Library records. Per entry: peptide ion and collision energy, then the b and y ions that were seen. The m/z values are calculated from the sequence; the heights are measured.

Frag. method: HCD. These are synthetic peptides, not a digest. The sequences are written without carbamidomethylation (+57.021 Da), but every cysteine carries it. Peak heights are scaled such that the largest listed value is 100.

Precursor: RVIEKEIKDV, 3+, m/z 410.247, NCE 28
118.086=30 (y_1)
233.113=16 (y_2)
256.177=20 (b_2)
361.208=34 (y_3)
366.219=15 (y_6++)
369.261=64 (b_3)
378.224=28 (b_6++)
434.766=10 (b_7++)
474.292=20 (y_4)
498.303=100 (b_4)
498.814=41 (b_8++)
556.327=28 (b_9++)
603.335=26 (y_5)
626.398=36 (b_5)
731.430=13 (y_6)
755.441=33 (b_6)
860.472=3 (y_7)
868.525=25 (b_7)

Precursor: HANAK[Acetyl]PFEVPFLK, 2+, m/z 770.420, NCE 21
147.113=9 (y_1)
209.103=67 (b_2)
260.197=6 (y_2)
323.146=13 (b_3)
394.183=19 (b_4)
504.318=66 (y_4)
518.764=3 (b_9++)
564.289=89 (b_5)
567.291=6 (b_10++)
603.386=25 (y_5)
640.825=7 (b_11++)
666.372=3 (y_11++)
697.367=6 (b_12++)
701.890=11 (y_12++)
937.453=25 (b_8)
976.550=100 (y_8)
1036.521=66 (b_9)
1146.656=20 (y_9)
1217.693=18 (y_10)
1280.642=9 (b_11)
1331.736=69 (y_11)
1393.726=12 (b_12)
1402.773=10 (y_12)

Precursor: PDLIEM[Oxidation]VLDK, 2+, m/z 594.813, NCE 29
147.113=11 (y_1)
213.087=100 (b_2)
262.140=23 (y_2)
326.171=70 (b_3)
375.224=12 (y_3)
439.255=12 (b_4)
474.292=6 (y_4)
488.773=2 (y_8++)
568.298=6 (b_5)
621.328=15 (y_5)
715.333=6 (b_6)
750.370=62 (y_6)
814.401=9 (b_7)
863.454=47 (y_7)
927.486=4 (b_8)
976.538=43 (y_8)
1042.513=4 (b_9)
1091.565=44 (y_9)

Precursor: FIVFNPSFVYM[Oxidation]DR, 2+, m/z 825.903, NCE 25
175.119=4 (y_1)
261.160=46 (b_2)
360.228=25 (b_3)
507.297=4 (b_4)
515.737=13 (y_8++)
572.758=8 (y_9++)
600.245=6 (y_4)
621.340=10 (b_5)
695.827=7 (y_11++)
699.313=11 (y_5)
846.381=14 (y_6)
933.413=5 (y_7)
1030.466=100 (y_8)
1144.509=28 (y_9)
1291.578=33 (y_10)
1390.646=16 (y_11)